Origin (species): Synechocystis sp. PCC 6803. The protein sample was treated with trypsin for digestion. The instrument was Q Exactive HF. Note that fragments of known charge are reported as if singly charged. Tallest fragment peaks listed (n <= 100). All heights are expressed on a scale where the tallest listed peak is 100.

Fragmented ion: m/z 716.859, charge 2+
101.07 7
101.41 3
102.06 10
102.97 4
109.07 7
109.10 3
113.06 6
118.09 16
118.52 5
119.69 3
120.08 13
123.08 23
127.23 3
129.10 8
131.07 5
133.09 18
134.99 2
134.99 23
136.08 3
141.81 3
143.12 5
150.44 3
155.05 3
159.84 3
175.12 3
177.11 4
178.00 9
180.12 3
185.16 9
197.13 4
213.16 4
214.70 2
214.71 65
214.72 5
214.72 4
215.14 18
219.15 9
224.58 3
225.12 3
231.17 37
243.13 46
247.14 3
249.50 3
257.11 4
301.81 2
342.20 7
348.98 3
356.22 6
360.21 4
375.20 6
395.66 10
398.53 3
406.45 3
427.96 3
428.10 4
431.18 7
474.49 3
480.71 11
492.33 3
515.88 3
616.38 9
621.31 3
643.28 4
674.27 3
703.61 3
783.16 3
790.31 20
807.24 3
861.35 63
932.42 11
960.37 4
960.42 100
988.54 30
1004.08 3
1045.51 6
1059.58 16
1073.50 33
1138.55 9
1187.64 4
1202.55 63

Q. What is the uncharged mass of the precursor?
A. Using (m/z − 1.00728) × 2, the mass is 1431.703 Da.

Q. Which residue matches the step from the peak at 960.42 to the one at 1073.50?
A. Delta = 113.08; match: leucine or isoleucine (L/I) (residue mass 113.08).

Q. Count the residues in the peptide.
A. Residues: 13.

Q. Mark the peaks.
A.
- y_1 +V, 118.09
- y_2 +L, 231.17
- y_3 +E, 360.21
- b_6, 643.28
- b_7 +M[Oxidation], 790.31
- b_7^2+, 395.66
- b_8 +A, 861.35
- b_8^2+, 431.18
- b_9 +V, 960.42
- b_9^2+, 480.71
- b_10 +I, 1073.50
- b_11 +E, 1202.55
- y_2-H2O, 213.16
- y_3-H2O, 342.20
- b_11-CH4SO, 1138.55
- a_9, 932.42
- a_10, 1045.51
- int IE-CO, 215.14
- int IE-H2O, 225.12
- int IE, 243.13
- int IEL, 356.22
- imm. E, 102.06

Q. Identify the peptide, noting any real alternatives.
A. RGDNAEM[Oxidation]AVIELV
Assignment confidence: 99%

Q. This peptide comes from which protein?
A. Large ribosomal subunit protein bL17 (rplQ, P73296), residues 104 to 116.

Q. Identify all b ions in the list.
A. b6, b7, b8, b9, b10 and b11.

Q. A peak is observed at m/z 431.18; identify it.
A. The peak at m/z 431.18 belongs to b_8^2+, i.e. the first 8 residues (RGDNAEMA), charge 2+.